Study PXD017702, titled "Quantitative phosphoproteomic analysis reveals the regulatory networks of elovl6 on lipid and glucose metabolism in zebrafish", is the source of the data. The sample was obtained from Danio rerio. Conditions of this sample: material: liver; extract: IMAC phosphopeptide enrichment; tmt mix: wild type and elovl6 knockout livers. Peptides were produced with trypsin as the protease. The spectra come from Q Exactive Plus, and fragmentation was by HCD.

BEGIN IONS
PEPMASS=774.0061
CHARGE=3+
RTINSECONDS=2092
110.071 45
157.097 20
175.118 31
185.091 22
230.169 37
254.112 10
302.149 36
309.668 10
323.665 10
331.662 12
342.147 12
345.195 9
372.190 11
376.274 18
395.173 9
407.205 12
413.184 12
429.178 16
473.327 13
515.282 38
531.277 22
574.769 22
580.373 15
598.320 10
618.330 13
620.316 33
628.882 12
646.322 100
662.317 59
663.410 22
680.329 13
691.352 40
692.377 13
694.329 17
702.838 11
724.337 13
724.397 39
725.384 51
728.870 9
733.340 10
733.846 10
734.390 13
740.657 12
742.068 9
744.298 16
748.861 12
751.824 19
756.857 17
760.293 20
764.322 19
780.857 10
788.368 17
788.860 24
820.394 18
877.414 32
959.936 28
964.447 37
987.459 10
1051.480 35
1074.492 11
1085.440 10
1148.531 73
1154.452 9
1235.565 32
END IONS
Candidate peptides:
#1 [TMT6plex]-AMT[Phospho]M[Oxidation]PPMSPSSGEAGGVTMR	0.55
#2 [TMT6plex]-AM[Oxidation]T[Phospho]MPPMSPSSGEAGGVTMR	0.30
#3 [TMT6plex]-AMT[Phospho]MPPM[Oxidation]SPSSGEAGGVTMR	0.15
The site of the modification is ambiguous.
Protein's organism: Danio rerio
Assignments (first sequence):
157.097 internal-GV
175.118 y1
185.091 internal-SP
230.169 cleaved tag
302.149 y6-17^2+
342.147 internal-M[Oxidation]PP
407.205 y3
413.184 internal-PPMS
515.282 b3-98
574.769 y12^2+
620.316 y6
662.317 b4-98
691.352 y7
760.293 b4
780.857 y16^2+
820.394 y8
877.414 y9
964.447 y10
987.459 b7-98
1051.480 y11
1074.492 b8-98
1085.440 b7
1148.531 y12
1154.452 b8-18
1235.565 y13